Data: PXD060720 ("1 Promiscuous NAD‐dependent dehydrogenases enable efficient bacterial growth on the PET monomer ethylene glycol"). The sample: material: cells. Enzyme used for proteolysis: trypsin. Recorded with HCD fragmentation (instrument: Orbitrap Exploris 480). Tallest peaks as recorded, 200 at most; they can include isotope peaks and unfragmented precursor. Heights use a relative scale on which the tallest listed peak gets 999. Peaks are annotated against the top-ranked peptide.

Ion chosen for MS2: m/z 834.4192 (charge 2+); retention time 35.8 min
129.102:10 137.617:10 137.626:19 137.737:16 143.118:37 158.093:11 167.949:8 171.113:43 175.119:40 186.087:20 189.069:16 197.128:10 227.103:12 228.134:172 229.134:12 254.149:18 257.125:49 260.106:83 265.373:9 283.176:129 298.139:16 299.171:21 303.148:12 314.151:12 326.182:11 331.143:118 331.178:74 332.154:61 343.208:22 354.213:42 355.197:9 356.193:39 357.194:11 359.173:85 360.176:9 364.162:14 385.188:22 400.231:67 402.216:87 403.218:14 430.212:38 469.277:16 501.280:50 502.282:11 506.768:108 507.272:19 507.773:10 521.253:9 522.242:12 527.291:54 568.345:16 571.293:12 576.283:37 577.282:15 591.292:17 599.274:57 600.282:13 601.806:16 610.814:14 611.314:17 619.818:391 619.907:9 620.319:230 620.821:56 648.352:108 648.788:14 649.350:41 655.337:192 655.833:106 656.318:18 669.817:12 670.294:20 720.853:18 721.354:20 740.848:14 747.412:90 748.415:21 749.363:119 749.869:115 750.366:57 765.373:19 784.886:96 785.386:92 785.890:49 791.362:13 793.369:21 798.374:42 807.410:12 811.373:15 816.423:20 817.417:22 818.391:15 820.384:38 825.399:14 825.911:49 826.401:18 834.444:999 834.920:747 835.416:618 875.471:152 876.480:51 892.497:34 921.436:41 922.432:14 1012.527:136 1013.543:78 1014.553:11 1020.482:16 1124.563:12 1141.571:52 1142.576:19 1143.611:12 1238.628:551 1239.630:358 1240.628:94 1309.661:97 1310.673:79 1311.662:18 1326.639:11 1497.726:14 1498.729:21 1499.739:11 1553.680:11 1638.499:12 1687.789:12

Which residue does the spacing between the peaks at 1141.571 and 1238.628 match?
Here the gap is 97.057, a match for proline (P) with its residue mass of 97.053.

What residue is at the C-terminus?
R (arginine).

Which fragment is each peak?
175.119 -> y1 +R; 343.208 -> y3 +PA; 400.231 -> y4 +G; 501.280 -> y5 +T; 648.352 -> y6 +F; 747.412 -> y7 +V; 875.471 -> y8 +Q; 1012.527 -> y9 +H; 506.768 -> y9^2+; 1141.571 -> y10 +E; 571.293 -> y10^2+; 1238.628 -> y11 +P; 619.818 -> y11^2+; 1309.661 -> y12 +A; 655.337 -> y12^2+; 720.853 -> y13^2+ +M; 1497.726 -> y14 +G; 749.363 -> y14^2+; 784.886 -> y15^2+ +A; 171.113 -> b2 +VA; 228.134 -> b3 +G; 359.173 -> b4 +M; 430.212 -> b5 +A; 656.318 -> b7 +PE; 793.369 -> b8 +H; 921.436 -> b9 +Q; 1020.482 -> b10 +V; 158.093 -> y1-NH3; 229.134 -> y2-NH3; 326.182 -> y3-NH3; 1124.563 -> y10-NH3; 610.814 -> y11-H2O^2+; 611.314 -> y11-NH3^2+; 740.848 -> y14-NH3^2+; 143.118 -> a2; 331.178 -> a4; 402.216 -> a5; 765.373 -> a8; 825.399 -> parent-H2O^2+; 825.911 -> parent-NH3^2+; 189.069 -> internal-GM; 227.103 -> internal-PE; 260.106 -> internal-AGM; 298.139 -> internal-APE; 331.143 -> internal-AGMA; 364.162 -> internal-PEH; 591.292 -> internal-PEHQV; 360.176 -> b4 13C; 403.218 -> a5 13C; 502.282 -> y5 13C; 507.272 -> y9^2+ 13C; 507.773 -> y9^2+ 13C2; 620.319 -> y11^2+ 13C; 620.821 -> y11^2+ 13C2; 649.350 -> y6 13C; 655.833 -> y12^2+ 13C; 721.354 -> y13^2+ 13C; 748.415 -> y7 13C; 749.869 -> y14^2+ 13C; 750.366 -> y14^2+ 13C2; 785.386 -> y15^2+ 13C; 785.890 -> y15^2+ 13C2; 876.480 -> y8 13C; 922.432 -> b9 13C; 1142.576 -> y10 13C; 1239.630 -> y11 13C; 1240.628 -> y11 13C2; 1310.673 -> y12 13C; 1498.729 -> y14 13C; 1499.739 -> y14 13C2

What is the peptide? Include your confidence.
VAGMAPEHQVFTGPAR, high, 99%

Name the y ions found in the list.
y1, y3, y4, y5, y6, y7, y8, y9, y10, y11, y12, y13, y14 and y15.

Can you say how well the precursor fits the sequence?
Calculation gives m/z 834.4198, hence an error of -0.7 ppm.

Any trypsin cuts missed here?
Zero missed sites.